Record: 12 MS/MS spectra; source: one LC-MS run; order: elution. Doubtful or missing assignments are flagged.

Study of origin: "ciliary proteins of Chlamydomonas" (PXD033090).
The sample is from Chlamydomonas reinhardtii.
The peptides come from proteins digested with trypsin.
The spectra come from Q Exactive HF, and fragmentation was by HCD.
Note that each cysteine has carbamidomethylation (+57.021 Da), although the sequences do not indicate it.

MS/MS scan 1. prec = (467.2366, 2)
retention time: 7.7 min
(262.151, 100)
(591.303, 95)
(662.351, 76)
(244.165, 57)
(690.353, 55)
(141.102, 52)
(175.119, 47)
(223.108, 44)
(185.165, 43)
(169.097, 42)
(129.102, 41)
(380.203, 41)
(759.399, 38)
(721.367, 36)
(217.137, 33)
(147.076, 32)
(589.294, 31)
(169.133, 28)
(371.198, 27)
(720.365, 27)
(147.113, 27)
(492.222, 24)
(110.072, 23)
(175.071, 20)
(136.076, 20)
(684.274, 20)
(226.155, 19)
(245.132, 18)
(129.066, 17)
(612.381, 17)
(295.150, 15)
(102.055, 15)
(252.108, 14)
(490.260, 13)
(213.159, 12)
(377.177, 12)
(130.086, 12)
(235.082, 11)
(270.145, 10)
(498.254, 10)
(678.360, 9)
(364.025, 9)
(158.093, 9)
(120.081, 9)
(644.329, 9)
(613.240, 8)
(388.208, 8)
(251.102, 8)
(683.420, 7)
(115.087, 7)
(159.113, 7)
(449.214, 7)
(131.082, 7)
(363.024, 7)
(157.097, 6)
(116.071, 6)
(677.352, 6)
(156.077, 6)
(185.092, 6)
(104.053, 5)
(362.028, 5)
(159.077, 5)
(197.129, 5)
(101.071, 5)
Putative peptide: no reliable match

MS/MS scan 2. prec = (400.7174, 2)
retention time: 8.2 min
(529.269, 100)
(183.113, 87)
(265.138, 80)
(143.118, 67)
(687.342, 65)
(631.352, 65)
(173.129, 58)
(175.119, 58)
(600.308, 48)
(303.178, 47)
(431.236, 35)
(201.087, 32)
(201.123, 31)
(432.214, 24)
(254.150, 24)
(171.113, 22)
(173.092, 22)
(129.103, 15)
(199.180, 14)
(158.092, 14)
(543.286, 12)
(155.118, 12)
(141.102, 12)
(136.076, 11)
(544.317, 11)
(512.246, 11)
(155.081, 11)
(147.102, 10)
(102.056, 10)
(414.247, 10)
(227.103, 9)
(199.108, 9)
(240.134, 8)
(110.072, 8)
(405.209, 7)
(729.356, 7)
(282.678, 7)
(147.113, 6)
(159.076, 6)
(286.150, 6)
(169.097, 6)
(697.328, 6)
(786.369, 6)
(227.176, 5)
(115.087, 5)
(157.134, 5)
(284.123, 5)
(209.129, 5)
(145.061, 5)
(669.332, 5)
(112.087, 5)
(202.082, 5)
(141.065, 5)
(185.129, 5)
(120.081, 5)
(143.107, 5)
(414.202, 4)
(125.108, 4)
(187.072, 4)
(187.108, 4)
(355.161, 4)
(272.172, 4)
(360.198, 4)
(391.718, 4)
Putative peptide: LSAPEGAR
Conf.: 95%
Peak identities:
| m/z | ion |
|---|---|
| 102.06 | Imm-E |
| 112.09 | Imm-R-NH3 |
| 141.07 | internal SA-H2O |
| 141.10 | internal AP-CO |
| 158.09 | y1-NH3 |
| 159.08 | internal SA |
| 169.10 | internal AP |
| 173.13 | a2 |
| 175.12 | y1 |
| 183.11 | b2-H2O |
| 187.07 | internal EG |
| 199.11 | internal PE-CO |
| 201.12 | b2 |
| 227.10 | internal PE |
| 254.15 | b3-H2O |
| 265.14 | y5++ |
| 284.12 | internal PEG |
| 286.15 | y3-NH3 |
| 303.18 | y3 |
| 355.16 | internal APEG |
| 414.20 | y4-H2O |
| 432.21 | y4 |
| 512.25 | y5-NH3 |
| 529.27 | y5 |
| 600.31 | y6 |
| 669.33 | y7-H2O |
| 687.34 | y7 |

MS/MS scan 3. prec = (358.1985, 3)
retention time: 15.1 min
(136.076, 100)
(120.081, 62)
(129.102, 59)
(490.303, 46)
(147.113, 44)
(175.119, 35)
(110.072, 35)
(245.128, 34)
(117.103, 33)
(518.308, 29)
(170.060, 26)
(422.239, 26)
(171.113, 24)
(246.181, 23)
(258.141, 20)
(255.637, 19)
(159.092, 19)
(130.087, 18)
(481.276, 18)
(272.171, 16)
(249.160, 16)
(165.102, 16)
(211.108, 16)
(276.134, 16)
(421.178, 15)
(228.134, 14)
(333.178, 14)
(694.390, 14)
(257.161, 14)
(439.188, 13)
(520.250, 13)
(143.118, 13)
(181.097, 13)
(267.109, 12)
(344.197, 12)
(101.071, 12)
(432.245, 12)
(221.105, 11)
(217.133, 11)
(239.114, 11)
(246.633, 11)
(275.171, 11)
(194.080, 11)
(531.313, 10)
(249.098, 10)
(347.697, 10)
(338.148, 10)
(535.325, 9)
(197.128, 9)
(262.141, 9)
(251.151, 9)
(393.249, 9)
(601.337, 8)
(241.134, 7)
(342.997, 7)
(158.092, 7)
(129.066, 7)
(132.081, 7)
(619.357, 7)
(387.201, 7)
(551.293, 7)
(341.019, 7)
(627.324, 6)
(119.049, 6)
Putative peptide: AEHTVLFQK
Conf.: 98%
Peak identities:
| m/z | ion |
|---|---|
| 101.07 | Imm-Q |
| 110.07 | Imm-H |
| 120.08 | Imm-F |
| 129.10 | y1-H2O |
| 130.09 | y1-NH3 |
| 147.11 | y1 |
| 257.16 | y2-H2O |
| 258.14 | y2-NH3 |
| 275.17 | y2 |
| 338.15 | b3 |
| 421.18 | b4-H2O |
| 422.24 | y3 |
| 439.19 | b4 |
| 520.25 | b5-H2O |
| 535.33 | y4 |

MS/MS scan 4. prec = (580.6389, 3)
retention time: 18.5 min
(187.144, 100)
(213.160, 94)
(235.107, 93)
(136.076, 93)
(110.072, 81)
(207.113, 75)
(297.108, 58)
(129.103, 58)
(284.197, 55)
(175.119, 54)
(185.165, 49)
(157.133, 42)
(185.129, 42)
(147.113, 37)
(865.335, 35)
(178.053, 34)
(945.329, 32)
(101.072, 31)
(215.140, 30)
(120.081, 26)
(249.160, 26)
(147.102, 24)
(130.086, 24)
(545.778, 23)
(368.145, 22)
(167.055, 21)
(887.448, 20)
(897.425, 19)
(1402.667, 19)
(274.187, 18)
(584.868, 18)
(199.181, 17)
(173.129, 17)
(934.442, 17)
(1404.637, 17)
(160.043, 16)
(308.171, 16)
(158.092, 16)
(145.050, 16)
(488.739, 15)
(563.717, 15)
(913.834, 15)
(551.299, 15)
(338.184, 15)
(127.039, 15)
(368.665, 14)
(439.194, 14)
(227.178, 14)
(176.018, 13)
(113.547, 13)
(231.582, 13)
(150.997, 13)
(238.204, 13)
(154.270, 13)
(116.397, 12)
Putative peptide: none found

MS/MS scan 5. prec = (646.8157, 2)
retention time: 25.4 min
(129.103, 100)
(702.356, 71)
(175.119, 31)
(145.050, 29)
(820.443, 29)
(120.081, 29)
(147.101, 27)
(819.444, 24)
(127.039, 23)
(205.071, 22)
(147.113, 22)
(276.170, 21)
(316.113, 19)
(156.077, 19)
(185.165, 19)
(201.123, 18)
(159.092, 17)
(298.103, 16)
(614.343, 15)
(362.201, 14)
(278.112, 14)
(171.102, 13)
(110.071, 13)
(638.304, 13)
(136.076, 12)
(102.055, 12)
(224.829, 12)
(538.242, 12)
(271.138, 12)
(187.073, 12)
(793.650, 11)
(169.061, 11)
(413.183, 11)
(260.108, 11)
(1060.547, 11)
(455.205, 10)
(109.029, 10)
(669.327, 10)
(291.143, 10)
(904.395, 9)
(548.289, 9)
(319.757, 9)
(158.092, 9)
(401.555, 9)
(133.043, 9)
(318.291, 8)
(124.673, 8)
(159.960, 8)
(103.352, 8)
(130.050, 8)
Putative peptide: EGEFKPGWNTK
Conf.: 80%
Peak identities:
| m/z | ion |
|---|---|
| 102.06 | a1 |
| 120.08 | Imm-F |
| 129.10 | y1-H2O |
| 147.11 | y1 |
| 159.09 | Imm-W |
| 169.06 | b2-H2O |
| 187.07 | b2 |
| 298.10 | b3-H2O |
| 316.11 | b3 |
| 362.20 | y3 |
| 455.21 | internal PGWN |
| 548.29 | y4 |
| 638.30 | precursor-NH3++ |
| 702.36 | y6 |

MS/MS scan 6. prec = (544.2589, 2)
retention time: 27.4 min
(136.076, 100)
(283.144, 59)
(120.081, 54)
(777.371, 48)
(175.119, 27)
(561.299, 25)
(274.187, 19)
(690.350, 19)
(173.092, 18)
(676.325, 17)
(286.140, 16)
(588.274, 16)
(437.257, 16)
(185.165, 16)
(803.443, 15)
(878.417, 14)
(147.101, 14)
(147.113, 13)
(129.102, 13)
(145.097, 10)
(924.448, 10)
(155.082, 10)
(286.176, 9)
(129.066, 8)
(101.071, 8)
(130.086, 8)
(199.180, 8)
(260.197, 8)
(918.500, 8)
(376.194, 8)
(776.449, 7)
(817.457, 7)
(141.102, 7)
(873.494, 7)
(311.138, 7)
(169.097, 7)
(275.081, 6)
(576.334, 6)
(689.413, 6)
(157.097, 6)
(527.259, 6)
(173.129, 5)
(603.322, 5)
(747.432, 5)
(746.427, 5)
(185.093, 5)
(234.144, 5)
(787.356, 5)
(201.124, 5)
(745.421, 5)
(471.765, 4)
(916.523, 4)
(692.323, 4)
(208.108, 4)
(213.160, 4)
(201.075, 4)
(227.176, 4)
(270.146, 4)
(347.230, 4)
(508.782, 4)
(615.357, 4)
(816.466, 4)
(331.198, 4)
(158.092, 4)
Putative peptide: no reliable match

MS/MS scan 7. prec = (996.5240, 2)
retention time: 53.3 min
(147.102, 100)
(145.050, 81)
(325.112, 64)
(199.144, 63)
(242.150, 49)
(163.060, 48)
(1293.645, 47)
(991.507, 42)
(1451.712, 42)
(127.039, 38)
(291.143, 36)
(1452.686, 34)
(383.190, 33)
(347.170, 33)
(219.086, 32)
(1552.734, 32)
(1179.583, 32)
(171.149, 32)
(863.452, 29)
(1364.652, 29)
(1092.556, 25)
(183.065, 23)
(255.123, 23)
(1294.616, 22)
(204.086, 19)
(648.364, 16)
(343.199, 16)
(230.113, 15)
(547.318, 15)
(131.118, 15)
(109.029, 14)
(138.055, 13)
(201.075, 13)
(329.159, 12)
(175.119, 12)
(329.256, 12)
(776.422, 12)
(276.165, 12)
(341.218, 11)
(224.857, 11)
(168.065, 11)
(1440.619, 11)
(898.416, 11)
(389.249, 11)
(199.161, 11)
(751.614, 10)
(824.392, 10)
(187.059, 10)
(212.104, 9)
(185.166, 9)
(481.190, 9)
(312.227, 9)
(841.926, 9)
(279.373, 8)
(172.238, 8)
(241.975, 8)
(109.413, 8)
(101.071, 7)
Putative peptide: no peptide assigned

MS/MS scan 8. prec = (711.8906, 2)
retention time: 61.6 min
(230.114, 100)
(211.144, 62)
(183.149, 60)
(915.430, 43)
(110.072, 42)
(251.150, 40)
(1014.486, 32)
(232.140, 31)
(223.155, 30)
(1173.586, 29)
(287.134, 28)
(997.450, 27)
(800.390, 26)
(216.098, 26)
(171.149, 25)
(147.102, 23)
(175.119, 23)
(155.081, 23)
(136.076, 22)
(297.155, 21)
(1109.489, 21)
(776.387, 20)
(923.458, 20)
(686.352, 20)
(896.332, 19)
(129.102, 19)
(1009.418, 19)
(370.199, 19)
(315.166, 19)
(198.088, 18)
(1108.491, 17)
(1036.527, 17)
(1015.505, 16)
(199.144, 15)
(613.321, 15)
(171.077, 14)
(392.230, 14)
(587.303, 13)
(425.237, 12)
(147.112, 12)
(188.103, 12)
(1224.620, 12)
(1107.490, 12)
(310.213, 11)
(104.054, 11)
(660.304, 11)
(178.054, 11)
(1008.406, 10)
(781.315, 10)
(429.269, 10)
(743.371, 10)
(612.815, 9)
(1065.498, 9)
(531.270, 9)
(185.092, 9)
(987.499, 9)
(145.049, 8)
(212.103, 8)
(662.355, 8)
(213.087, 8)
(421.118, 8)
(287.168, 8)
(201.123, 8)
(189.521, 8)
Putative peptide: VVPIVDGGPGSAAAGR
Conf.: 99%
Peak identities:
| m/z | ion |
|---|---|
| 171.15 | a2 |
| 175.12 | y1 |
| 198.09 | internal GSA-H2O |
| 199.14 | b2 |
| 212.10 | internal GGP |
| 216.10 | internal GSA |
| 230.11 | internal SAA |
| 232.14 | y2 |
| 287.13 | internal GSAA |
| 310.21 | internal VPI |
| 425.24 | internal PIVD |
| 612.82 | y14++ |
| 662.36 | y15++ |
| 686.35 | y8 |
| 743.37 | y9 |
| 800.39 | y10 |
| 915.43 | y11 |
| 997.45 | y12-NH3 |
| 1014.49 | y12 |
| 1224.62 | y14 |

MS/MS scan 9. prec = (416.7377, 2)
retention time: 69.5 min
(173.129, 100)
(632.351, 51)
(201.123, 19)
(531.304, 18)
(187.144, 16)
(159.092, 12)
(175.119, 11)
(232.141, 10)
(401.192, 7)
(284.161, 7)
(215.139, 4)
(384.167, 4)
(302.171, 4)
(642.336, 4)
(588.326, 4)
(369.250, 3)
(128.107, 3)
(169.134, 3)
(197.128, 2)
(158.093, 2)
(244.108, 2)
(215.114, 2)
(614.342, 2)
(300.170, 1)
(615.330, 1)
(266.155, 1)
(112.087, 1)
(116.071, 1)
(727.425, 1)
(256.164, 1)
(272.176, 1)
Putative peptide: SLTLWGR
Conf.: 70%
Peak identities:
| m/z | ion |
|---|---|
| 112.09 | Imm-R-NH3 |
| 158.09 | y1-NH3 |
| 159.09 | Imm-W |
| 173.13 | a2 |
| 175.12 | y1 |
| 187.14 | internal LT-CO |
| 197.13 | internal LT-H2O |
| 201.12 | b2 |
| 215.11 | y2-NH3 |
| 215.14 | internal LT |
| 232.14 | y2 |
| 244.11 | internal WG |
| 266.16 | y4++ |
| 272.18 | internal LW-CO |
| 284.16 | b3-H2O |
| 300.17 | internal LW |
| 302.17 | b3 |
| 401.19 | y3-NH3 |
| 531.30 | y4 |
| 614.34 | y5-H2O |
| 615.33 | y5-NH3 |
| 632.35 | y5 |
| 727.43 | y6-H2O |

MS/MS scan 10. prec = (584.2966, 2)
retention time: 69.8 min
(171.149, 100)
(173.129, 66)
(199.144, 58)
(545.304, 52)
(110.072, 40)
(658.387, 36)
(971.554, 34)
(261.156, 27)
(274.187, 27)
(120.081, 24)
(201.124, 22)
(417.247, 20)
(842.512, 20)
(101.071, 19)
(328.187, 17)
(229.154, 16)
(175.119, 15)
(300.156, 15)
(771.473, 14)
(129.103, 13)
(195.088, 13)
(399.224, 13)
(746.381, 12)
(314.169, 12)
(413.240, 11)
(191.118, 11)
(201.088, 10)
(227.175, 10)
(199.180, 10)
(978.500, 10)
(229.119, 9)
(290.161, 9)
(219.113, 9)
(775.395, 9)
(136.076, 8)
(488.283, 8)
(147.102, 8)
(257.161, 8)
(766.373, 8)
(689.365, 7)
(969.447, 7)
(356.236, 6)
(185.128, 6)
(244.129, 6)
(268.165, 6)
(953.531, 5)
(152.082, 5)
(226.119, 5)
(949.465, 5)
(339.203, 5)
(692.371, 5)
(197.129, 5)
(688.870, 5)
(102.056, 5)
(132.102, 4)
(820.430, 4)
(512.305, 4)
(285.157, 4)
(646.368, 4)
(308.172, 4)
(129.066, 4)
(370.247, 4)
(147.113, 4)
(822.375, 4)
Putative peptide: FAEQFELQR
Conf.: 80%
Peak identities:
| m/z | ion |
|---|---|
| 101.07 | Imm-Q |
| 102.06 | Imm-E |
| 120.08 | Imm-F |
| 175.12 | y1 |
| 191.12 | a2 |
| 219.11 | b2 |
| 545.30 | y4 |
| 692.37 | y5 |
| 820.43 | y6 |
| 949.47 | y7 |

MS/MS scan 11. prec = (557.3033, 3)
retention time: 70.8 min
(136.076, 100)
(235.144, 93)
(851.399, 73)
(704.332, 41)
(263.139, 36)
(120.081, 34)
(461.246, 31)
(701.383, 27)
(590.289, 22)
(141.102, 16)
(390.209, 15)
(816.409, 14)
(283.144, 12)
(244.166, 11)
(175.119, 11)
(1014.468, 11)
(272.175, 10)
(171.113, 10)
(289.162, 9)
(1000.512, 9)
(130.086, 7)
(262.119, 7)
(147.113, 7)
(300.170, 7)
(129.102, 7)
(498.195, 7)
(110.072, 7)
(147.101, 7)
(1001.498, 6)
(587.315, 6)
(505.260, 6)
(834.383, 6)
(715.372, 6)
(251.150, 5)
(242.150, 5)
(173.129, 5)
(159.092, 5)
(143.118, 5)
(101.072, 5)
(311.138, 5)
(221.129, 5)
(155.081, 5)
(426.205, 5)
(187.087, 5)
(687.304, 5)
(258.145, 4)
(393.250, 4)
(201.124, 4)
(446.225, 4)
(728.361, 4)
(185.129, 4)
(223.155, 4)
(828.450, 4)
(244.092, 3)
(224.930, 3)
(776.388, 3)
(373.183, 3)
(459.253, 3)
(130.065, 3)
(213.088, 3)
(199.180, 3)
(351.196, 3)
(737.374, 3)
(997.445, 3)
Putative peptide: no peptide assigned

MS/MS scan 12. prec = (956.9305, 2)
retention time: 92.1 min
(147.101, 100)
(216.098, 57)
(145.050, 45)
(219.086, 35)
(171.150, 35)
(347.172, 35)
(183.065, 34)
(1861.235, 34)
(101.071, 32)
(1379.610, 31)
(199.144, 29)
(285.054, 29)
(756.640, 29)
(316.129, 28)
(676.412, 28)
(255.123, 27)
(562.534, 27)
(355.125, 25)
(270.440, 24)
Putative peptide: not identified